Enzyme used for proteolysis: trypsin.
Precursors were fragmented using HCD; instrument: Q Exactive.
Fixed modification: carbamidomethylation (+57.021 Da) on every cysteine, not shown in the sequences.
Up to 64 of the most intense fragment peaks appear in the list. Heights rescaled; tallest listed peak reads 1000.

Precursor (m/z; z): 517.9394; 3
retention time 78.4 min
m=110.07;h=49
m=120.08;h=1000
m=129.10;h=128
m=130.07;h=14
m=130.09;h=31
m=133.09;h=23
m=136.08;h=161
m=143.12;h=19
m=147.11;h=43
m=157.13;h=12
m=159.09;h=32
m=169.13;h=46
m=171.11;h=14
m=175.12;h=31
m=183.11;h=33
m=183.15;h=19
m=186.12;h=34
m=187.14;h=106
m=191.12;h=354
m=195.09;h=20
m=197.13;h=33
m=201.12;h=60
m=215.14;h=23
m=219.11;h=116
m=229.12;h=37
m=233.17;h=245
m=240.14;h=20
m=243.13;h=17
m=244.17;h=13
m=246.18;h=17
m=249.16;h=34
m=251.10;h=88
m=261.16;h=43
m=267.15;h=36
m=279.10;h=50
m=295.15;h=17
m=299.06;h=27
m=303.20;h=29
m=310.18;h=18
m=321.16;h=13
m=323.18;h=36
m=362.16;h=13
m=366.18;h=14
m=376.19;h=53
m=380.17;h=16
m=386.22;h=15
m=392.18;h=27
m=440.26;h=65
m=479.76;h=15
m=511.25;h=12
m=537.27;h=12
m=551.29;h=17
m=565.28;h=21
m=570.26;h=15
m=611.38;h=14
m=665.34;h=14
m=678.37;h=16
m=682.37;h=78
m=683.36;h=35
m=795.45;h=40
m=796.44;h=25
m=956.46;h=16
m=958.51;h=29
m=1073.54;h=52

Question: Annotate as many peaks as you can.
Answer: imm H (110.07); imm F (120.08); imm Y (136.08); internal-GK (186.12); a(2) (191.12); internal-HG (195.09); internal-ID-CO (201.12); b(2) (219.11); internal-ID (229.12); internal-FI-CO (233.17); y(2) (246.18); internal-DY-CO (251.10); internal-FI (261.16); internal-FF-CO (267.15); internal-DY (279.10); internal-FF (295.15); y(3) (303.20); internal-HGK (323.18); b(3) (366.18); internal-FID (376.19); internal-NQH (380.17); internal-IDY (392.18); y(4) (440.26); y(8)++ (479.76); y(9)++ (537.27); y(5)-NH3 (551.29); y(6)-NH3 (665.34); y(6) (682.37); y(7) (795.45); y(8) (958.51); y(9) (1073.54)

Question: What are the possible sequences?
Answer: AFFIDYINQHGKV (confidence 99%)

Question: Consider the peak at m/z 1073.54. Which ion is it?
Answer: At m/z 1073.54 the ion is y(9), which denotes the last 9 residues (DYINQHGKV), charge 1+.